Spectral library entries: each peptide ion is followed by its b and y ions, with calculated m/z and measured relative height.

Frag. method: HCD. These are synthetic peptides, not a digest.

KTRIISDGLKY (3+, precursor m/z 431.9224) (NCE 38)
984.584, 1316 [b9]
871.500, 7893 [b8]
814.478, 3238 [b7]
699.451, 1207 [b6]
612.419, 889 [b5]
583.332, 618 [y10^2]
499.335, 988 [b4]
492.795, 751 [b9^2]
480.282, 867 [y4]
436.253, 788 [b8^2]
386.251, 1773 [b3]
350.229, 393 [b6^2]
310.176, 5782 [y2]
306.713, 304 [b5^2]
250.171, 439 [b4^2]
193.629, 313 [b3^2]
182.081, 10000 [y1]

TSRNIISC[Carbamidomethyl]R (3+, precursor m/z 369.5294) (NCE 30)
762.393, 100 [y6]
648.350, 62 [y5]
572.315, 4087 [b5]
535.266, 2253 [y4]
503.267, 2314 [y8^2]
459.751, 457 [y7^2]
459.231, 3806 [b4]
422.182, 10000 [y3]
345.188, 637 [b3]
343.203, 58 [b6^2]
335.150, 642 [y2]
286.661, 195 [b5^2]
230.119, 191 [b4^2]
211.594, 64 [y3^2]
189.087, 105 [b2]
175.119, 2073 [y1]

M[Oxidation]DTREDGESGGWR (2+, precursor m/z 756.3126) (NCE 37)
1151.427, 75 [b11]
992.407, 838 [y9]
863.364, 656 [y8]
764.288, 207 [b6]
748.337, 1783 [y7]
691.316, 132 [y6]
682.795, 331 [y12^2]
625.281, 10000 [y11^2]
574.758, 366 [y10^2]
562.273, 835 [y5]
475.241, 251 [y4]
418.220, 71 [y3]
361.198, 59 [y2]
263.070, 58 [b2]
175.119, 826 [y1]

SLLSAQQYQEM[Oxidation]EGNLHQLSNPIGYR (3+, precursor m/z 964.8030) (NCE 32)
1597.808, 536 [y14]
1297.701, 961 [y11]
1290.101, 584 [y22^2]
1249.603, 367 [b22^2]
1246.585, 771 [y21^2]
1184.617, 2966 [y10]
1148.558, 411 [b10]
1147.037, 809 [y19^2]
1083.008, 1525 [y18^2]
1047.558, 3894 [y9]
1001.476, 801 [y17^2]
937.447, 1152 [y16^2]
919.500, 3789 [y8]
872.925, 891 [y15^2]
806.416, 3823 [y7]
799.408, 731 [y14^2]
734.886, 645 [y13^2]
728.394, 356 [b7]
719.383, 1626 [y6]
649.354, 319 [y11^2]
605.341, 4641 [y5]
600.335, 534 [b6]
592.812, 1002 [y10^2]
472.277, 325 [b5]
401.239, 1367 [b4]
395.204, 2717 [y3]
360.195, 218 [y6^2]
338.182, 585 [y2]
314.207, 2294 [b3]
201.123, 10000 [b2]
175.119, 2712 [y1]

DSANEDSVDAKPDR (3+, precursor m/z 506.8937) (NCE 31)
1002.485, 1147 [y9]
887.458, 1036 [y8]
800.426, 852 [y7]
701.358, 3125 [y6]
658.807, 7529 [y12^2]
623.289, 10000 [y11^2]
615.268, 1552 [b12^2]
586.331, 2009 [y5]
566.267, 5371 [y10^2]
515.294, 931 [y4]
501.746, 5566 [y9^2]
444.233, 2634 [y8^2]
400.717, 777 [y7^2]
387.199, 5889 [y3]
351.182, 900 [y6^2]
293.669, 1212 [y5^2]
274.103, 426 [b3]
203.066, 3684 [b2]
175.119, 2190 [y1]

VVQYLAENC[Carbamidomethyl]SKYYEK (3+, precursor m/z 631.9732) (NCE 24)
1567.710, 30 [y12]
1404.646, 169 [y11]
1291.562, 382 [y10]
1220.525, 228 [y9]
1091.483, 289 [y8]
1077.503, 8 [b9]
977.440, 132 [y7]
897.922, 1289 [y14^2]
848.388, 10000 [y13^2]
817.409, 175 [y6]
803.430, 15 [b7]
784.359, 8193 [y12^2]
730.377, 79 [y5]
702.827, 4192 [y11^2]
674.387, 64 [b6]
646.285, 5044 [y10^2]
610.766, 1509 [y9^2]
603.350, 229 [b5]
602.282, 417 [y4]
546.245, 908 [y8^2]
490.266, 482 [b4]
489.223, 126 [y7^2]
439.219, 303 [y3]
409.208, 21 [y6^2]
327.203, 2423 [b3]
276.155, 345 [y2]
199.144, 4255 [b2]
147.113, 423 [y1]

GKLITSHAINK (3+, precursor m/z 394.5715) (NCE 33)
770.416, 10000 [y7]
669.368, 3992 [y6]
582.336, 2705 [y5]
498.795, 2240 [y9^2]
445.277, 4336 [y4]
442.253, 3657 [y8^2]
385.711, 3625 [y7^2]
374.240, 1667 [y3]
369.219, 1088 [b7^2]
335.188, 2241 [y6^2]
299.208, 3372 [b3]
291.672, 2084 [y5^2]
261.156, 3628 [y2]
186.124, 8281 [b2]
147.113, 9995 [y1]

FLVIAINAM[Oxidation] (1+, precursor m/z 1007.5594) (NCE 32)
842.513, 484 [b8]
771.476, 77 [b7]
657.433, 491 [b6]
648.339, 309 [y6]
544.349, 5483 [b5]
535.254, 627 [y5]
473.312, 2942 [b4]
464.217, 1306 [y4]
360.228, 9199 [b3]
351.133, 2668 [y3]
261.160, 10000 [b2]
237.090, 4077 [y2]
166.053, 2581 [y1]

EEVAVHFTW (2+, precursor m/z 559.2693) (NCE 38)
859.446, 1307 [y7]
760.378, 3035 [y6]
689.341, 1333 [y5]
665.325, 1404 [b6]
590.272, 5713 [y4]
429.198, 863 [b4]
380.692, 416 [y6^2]
306.145, 3682 [y2]
259.092, 9155 [b2]
205.097, 10000 [y1]

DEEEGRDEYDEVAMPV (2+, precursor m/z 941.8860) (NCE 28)
1668.633, 461 [b14]
1537.593, 300 [b13]
1367.487, 715 [b11]
1238.444, 378 [b10]
1123.417, 372 [b9]
769.300, 587 [b13^2]
733.781, 1254 [b12^2]
684.247, 2717 [b11^2]
619.726, 369 [b10^2]
562.212, 228 [b9^2]
346.180, 929 [y3]
245.077, 421 [b2]
215.139, 10000 [y2]

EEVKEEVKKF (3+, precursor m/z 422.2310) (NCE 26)
779.430, 930 [y6]
568.322, 931 [y9^2]
550.303, 10000 [b9^2]
503.800, 4434 [y8^2]
454.266, 4846 [y7^2]
390.219, 759 [y6^2]
294.181, 1395 [y2]
261.176, 5205 [y4^2]
259.092, 645 [b2]
166.086, 3672 [y1]

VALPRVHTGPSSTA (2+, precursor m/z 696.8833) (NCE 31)
1222.654, 1460 [y12]
1202.664, 383 [b12]
1109.570, 9258 [y11]
1012.517, 428 [y10]
931.547, 6021 [b9]
874.526, 3623 [b8]
773.478, 10000 [b7]
652.359, 2668 [b13^2]
647.349, 2250 [y13^2]
636.419, 2279 [b6]
620.289, 3594 [y7]
611.831, 4692 [y12^2]
601.836, 2842 [b12^2]
558.320, 6963 [b11^2]
555.289, 8462 [y11^2]
537.351, 1296 [b5]
519.241, 5024 [y6]
514.804, 2186 [b10^2]
466.277, 2095 [b9^2]
462.219, 5225 [y5]
437.767, 298 [b8^2]
387.243, 392 [b7^2]
284.197, 1473 [b3]
278.135, 334 [y3]
191.103, 1094 [y2]
171.113, 8071 [b2]

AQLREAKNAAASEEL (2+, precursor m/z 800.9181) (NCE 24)
1401.733, 105 [y13]
1340.692, 199 [b13]
1211.649, 285 [b12]
1132.548, 71 [y11]
1124.617, 1509 [b11]
1053.580, 1733 [b10]
1003.505, 331 [y10]
982.543, 1085 [b9]
932.468, 314 [y9]
911.506, 828 [b8]
804.373, 580 [y8]
797.463, 1740 [b7]
765.400, 126 [y14^2]
735.371, 10000 [b14^2]
701.370, 307 [y13^2]
690.330, 475 [y7]
670.849, 5005 [b13^2]
669.368, 1107 [b6]
644.828, 111 [y12^2]
619.293, 665 [y6]
606.328, 1287 [b12^2]
598.331, 642 [b5]
562.812, 2090 [b11^2]
548.256, 867 [y5]
527.294, 627 [b10^2]
491.775, 221 [b9^2]
477.219, 954 [y4]
469.288, 337 [b4]
456.257, 172 [b8^2]
390.187, 328 [y3]
313.187, 139 [b3]
261.145, 661 [y2]
200.103, 565 [b2]
132.102, 138 [y1]